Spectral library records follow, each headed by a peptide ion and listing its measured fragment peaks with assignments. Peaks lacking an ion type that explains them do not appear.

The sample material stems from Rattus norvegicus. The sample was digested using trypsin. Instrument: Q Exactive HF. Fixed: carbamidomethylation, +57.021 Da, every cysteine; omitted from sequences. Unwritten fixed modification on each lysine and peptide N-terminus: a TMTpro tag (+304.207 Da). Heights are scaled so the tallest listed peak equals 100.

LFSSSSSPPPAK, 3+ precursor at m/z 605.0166
(120.081, 39) imm. F
(305.215, 21) tag ion
(358.735, 58) y4^2
(390.304, 9) a1
(418.299, 34) b1
(451.320, 39) y1
(522.357, 20) y2
(565.367, 21) b2
(619.410, 100) y3
(634.390, 9) b3-H2O
(652.400, 17) b3
(716.463, 62) y4
(721.421, 17) b4-H2O
(739.432, 14) b4
(808.453, 11) b5-H2O
(813.516, 38) y5
(826.464, 10) b5
(895.484, 18) b6-H2O
(913.495, 13) b6
(972.533, 11) a7
(982.518, 24) b7-H2O
(1000.529, 14) b7
How sure: 99%

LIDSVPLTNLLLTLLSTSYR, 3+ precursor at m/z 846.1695
(136.076, 9) imm. Y
(175.119, 9) y1
(305.215, 15) tag ion
(418.297, 8) b1
(426.235, 11) int(PLTN)
(613.294, 19) y5
(646.409, 12) b3
(715.431, 9) b4-H2O
(726.378, 22) y6
(733.443, 28) b4
(804.516, 9) a5
(814.499, 19) b5-H2O
(832.510, 100) b5
(839.464, 15) y7
(940.510, 14) y8
(1035.593, 8) y9-H2O
(1053.592, 30) y9
(1166.676, 21) y10
(1370.820, 24) b10
(1393.808, 7) y12
How sure: 99%

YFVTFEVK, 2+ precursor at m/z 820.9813
(120.081, 9) imm. F
(136.076, 4) imm. Y
(305.214, 16) tag ion
(378.166, 2) int(TFE)
(440.283, 15) a1
(451.320, 37) y1
(468.278, 39) b1
(550.388, 22) y2
(587.351, 8) y7^2
(615.346, 39) b2
(679.431, 18) y3
(686.420, 9) a3
(714.414, 38) b3
(787.466, 2) a4
(797.452, 7) b4-H2O
(815.462, 26) b4
(826.499, 20) y4
(909.537, 2) y5-H2O
(927.547, 32) y5
(934.535, 5) a5
(944.519, 9) b5-H2O
(962.530, 17) b5
(1026.615, 12) y6
(1063.578, 5) a6
(1091.573, 40) b6
(1162.646, 2) a7
(1173.683, 18) y7
(1190.641, 20) b7
(1640.953, 100) precursor
How sure: 99%

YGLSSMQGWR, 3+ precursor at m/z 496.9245
(147.076, 5) int(SS-CO)
(157.061, 3) int(SS-H2O)
(158.092, 5) y1-NH3
(159.092, 7) imm. W
(175.071, 3) int(SS)
(175.119, 19) y1
(201.123, 3) int(LS)
(216.113, 3) int(GW-CO)
(244.108, 4) int(GW)
(260.106, 4) int(MQ)
(305.214, 4) tag ion
(344.172, 5) y2-NH3
(361.198, 4) y2
(401.193, 4) y3-NH3
(418.220, 31) y3
(440.283, 49) a1
(525.299, 100) b2
(528.268, 5) y4-H2O
(529.251, 14) y4-NH3
(546.278, 40) y4
(610.388, 21) a3
(638.383, 21) b3
(660.292, 3) y5-NH3
(677.319, 31) y5
(707.409, 3) b4-H2O
(725.416, 3) b4
(746.341, 2) y6-H2O
(747.323, 2) y6-NH3
(764.351, 39) y6
(794.436, 3) b5-H2O
(812.446, 2) b5
(833.372, 4) y7-H2O
(834.361, 3) y7-NH3
(851.383, 58) y7
How sure: 99%

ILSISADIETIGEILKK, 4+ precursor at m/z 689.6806
(159.076, 4) int(SA)
(187.144, 4) int(TI-CO)
(201.123, 6) int(LS)
(215.139, 2) int(TI)
(243.134, 3) int(IE)
(274.103, 16) int(SAD)
(300.155, 3) int(ADI)
(305.214, 5) tag ion
(387.187, 4) int(ISAD)
(418.298, 11) b1
(451.320, 16) y1
(531.382, 14) b2
(600.404, 11) b3-H2O
(618.414, 23) b3
(703.503, 3) a4
(713.488, 13) b4-H2O
(731.498, 38) b4
(800.520, 20) b5-H2O
(818.530, 22) b5
(871.556, 14) b6-H2O
(883.621, 22) y2
(889.567, 9) b6
(986.584, 6) b7-H2O
(996.706, 28) y3
(1004.594, 95) b7
(1109.790, 18) y4
(1117.679, 17) b8
(1238.832, 25) y5
(1246.721, 6) b9
(1277.843, 3) y6-H2O
(1295.854, 100) y6
(1329.758, 13) b10-H2O
(1347.767, 6) b10
(1408.938, 22) y7
(1442.843, 2) b11-H2O
(1509.985, 28) y8
(1621.016, 7) y9-H2O
(1639.027, 20) y9
(1752.112, 3) y10
(1867.138, 3) y11
How sure: 99%

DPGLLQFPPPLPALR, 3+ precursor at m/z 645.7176
(120.081, 90) imm. F
(305.214, 18) tag ion
(420.241, 22) b1
(456.293, 8) y4
(574.315, 24) b3
(659.405, 13) a4
(666.428, 23) y6
(687.400, 67) b4
(763.482, 60) y7
(800.484, 24) b5
(860.535, 100) y8
(928.541, 16) b6
(1007.604, 14) y9
How sure: 99%